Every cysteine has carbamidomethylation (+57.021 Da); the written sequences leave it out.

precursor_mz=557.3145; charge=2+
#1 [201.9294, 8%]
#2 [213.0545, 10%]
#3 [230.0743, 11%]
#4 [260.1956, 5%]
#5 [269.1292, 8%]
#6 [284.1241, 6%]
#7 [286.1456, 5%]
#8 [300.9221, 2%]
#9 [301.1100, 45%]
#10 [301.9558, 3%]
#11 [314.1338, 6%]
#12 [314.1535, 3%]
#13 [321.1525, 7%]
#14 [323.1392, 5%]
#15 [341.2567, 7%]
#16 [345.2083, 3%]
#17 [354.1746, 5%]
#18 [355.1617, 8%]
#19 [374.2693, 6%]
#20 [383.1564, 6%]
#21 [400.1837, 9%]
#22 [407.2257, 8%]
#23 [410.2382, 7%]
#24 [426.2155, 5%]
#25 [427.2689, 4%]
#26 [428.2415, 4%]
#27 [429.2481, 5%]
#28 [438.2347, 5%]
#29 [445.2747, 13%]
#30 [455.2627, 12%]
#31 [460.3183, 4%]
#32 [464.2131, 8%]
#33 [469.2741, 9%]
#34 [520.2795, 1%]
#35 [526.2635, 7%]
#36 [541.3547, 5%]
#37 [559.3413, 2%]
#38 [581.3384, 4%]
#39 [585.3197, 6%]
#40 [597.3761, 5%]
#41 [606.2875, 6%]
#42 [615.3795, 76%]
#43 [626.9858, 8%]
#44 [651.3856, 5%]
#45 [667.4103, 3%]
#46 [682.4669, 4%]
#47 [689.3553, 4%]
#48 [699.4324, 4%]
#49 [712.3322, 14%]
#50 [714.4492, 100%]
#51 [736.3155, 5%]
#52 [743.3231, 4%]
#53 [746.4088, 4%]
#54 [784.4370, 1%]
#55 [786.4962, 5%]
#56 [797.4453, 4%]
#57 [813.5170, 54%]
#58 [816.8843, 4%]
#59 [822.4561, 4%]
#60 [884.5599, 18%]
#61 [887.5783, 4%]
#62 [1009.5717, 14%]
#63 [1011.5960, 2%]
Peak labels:
y2 +IK 260.1956
y4 +AN 445.2747
y6 +GL 615.3795
y7 +V 714.4492
y8 +V 813.5170
y9 +A 884.5599
b2 +ND 230.0743
b3 +A 301.1100
b4 +V 400.1837
b4-NH3 383.1564
Possible identities:
1. NDAVVGLANIK [99%]
PTMs: none | Precursor error: -4.1 ppm | Intensity explained: 54% | Bond coverage: 6 of 10 | Source protein: Hypothetical lipoprotein (Fjoh_0820, A5FLS2) | Protein's organism: Flavobacterium johnsoniae | Order not fixed by the main ion series: N1-D2, G6-L7, A8-N9, I10-K11

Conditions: Source organism: Flavobacterium johnsoniae. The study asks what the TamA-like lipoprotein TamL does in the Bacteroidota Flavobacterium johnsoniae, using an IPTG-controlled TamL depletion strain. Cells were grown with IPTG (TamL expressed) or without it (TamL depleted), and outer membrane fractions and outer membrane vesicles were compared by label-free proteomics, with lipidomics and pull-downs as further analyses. Sample conditions: medium: CYE medium. Proteins were proteolysed with trypsin. The instrument was timsTOF Pro.